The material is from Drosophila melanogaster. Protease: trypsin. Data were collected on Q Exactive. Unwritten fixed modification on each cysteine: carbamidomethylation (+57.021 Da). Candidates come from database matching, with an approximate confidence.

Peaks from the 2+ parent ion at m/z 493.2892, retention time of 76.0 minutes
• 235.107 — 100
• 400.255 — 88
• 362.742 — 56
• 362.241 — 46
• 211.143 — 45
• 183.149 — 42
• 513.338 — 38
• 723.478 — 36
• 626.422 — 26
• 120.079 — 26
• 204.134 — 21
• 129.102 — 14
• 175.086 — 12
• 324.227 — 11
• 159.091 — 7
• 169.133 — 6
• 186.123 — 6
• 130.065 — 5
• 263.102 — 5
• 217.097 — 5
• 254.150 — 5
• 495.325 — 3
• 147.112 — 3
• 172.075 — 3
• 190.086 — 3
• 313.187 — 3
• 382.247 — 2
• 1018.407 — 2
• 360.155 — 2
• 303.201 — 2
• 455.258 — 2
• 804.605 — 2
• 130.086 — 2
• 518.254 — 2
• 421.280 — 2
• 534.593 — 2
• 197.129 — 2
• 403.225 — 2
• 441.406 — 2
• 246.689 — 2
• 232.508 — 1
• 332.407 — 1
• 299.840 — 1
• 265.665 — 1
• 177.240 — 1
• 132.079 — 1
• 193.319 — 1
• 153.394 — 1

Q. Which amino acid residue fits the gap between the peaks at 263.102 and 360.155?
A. The two peaks differ by 97.053; this matches proline (P), residue mass 97.053.

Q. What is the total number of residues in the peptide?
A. 9 residues long.

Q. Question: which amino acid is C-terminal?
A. It is lysine (K).

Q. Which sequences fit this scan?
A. DFPLLPVGK
P(correct): 99%
Also possible: none

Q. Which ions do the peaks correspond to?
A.
147.112 → y1
204.134 → y2
303.201 → y3
400.255 → y4
513.338 → y5
626.422 → y6
723.478 → y7
362.241 → y7++
263.102 → b2
360.155 → b3
129.102 → y1-H2O
130.086 → y1-NH3
186.123 → y2-H2O
382.247 → y4-H2O
235.107 → a2
169.133 → internal PV-CO
183.149 → internal PL-CO
197.129 → internal PV
211.143 → internal PL
254.150 → internal PVG
324.227 → internal PLL
421.280 → internal PLLP
120.079 → immonium F

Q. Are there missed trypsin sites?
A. No, none.

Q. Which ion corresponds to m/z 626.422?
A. The peak at m/z 626.422 is the ion y6, which here means the last 6 residues (LLPVGK), charge 1+.

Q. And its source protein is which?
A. CG9314 protein (CG9314, A0AMY5), residues 305 to 313; it is shared, with other genes numbering 1.

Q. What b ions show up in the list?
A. b2 and b3.